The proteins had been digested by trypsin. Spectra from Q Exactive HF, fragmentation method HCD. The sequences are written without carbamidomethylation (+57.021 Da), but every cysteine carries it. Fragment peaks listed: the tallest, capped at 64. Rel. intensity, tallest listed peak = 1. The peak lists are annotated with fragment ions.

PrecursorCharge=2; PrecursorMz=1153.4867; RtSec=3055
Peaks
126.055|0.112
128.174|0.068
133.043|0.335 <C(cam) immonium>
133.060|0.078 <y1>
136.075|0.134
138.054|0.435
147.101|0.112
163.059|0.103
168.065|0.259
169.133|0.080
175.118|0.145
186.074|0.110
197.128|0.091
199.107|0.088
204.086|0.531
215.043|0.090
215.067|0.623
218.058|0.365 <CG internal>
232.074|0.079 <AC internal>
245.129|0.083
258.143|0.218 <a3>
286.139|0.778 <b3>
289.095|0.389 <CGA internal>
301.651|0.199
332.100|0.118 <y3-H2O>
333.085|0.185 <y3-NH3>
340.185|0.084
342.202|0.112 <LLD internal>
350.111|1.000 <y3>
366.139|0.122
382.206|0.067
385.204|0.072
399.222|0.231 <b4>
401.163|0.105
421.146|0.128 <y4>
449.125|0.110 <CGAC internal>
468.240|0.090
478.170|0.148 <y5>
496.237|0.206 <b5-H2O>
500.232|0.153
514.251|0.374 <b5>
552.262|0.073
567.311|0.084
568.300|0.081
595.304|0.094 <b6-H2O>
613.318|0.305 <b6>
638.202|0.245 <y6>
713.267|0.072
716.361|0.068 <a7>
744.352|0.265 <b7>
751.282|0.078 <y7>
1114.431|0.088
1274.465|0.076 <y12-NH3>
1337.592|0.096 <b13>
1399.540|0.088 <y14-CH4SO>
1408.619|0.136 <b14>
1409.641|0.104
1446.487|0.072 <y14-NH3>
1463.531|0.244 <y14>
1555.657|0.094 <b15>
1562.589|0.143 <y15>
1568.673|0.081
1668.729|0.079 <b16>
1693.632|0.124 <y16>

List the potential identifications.
1. DGLLDVMVGDNHAAM(ox)LCGACGN - high, 99%

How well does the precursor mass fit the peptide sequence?
From the calculated m/z, 1153.4871, an error of -0.3 ppm follows.

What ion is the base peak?
Identity of m/z 350.111: y3 - the last 3 residues (CGN), charge 1+.